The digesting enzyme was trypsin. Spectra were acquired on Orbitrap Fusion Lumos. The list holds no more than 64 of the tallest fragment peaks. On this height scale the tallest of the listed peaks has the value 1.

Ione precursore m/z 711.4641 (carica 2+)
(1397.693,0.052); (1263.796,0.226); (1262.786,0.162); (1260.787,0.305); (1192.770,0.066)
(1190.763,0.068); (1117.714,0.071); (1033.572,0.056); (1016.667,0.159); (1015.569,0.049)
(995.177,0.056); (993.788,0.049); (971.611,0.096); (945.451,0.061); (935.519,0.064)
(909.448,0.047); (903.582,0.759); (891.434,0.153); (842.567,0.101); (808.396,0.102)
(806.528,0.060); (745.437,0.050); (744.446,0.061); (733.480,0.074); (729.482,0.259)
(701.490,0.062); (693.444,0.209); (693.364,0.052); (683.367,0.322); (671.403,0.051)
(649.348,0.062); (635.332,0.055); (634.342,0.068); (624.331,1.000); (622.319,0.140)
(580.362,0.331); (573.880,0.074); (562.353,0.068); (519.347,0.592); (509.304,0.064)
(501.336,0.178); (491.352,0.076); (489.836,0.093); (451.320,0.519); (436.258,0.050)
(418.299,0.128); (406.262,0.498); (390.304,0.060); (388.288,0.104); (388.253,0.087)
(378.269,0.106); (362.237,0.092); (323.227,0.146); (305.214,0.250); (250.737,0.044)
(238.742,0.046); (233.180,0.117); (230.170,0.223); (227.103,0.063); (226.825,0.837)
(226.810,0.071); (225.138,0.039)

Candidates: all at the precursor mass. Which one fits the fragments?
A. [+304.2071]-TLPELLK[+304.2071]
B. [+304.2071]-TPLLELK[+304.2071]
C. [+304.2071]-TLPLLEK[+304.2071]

[+304.2071]-TLPLLEK[+304.2071], listed as C. b and y ions matched: 8 for A, 7 for B and 11 for C.

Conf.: confident, 99%
Explained peaks:
m/z 451.320: y(1)
m/z 580.362: y(2)
m/z 693.444: y(3)
m/z 806.528: y(4)
m/z 903.582: y(5)
m/z 1016.667: y(6)
m/z 406.262: b(1)
m/z 519.347: b(2)
m/z 729.482: b(4)
m/z 842.567: b(5)
m/z 971.611: b(6)
m/z 562.353: y(2)-H2O
m/z 501.336: b(2)-H2O
m/z 378.269: a(1)
m/z 491.352: a(2)
m/z 701.490: a(4)
m/z 305.214: intact tag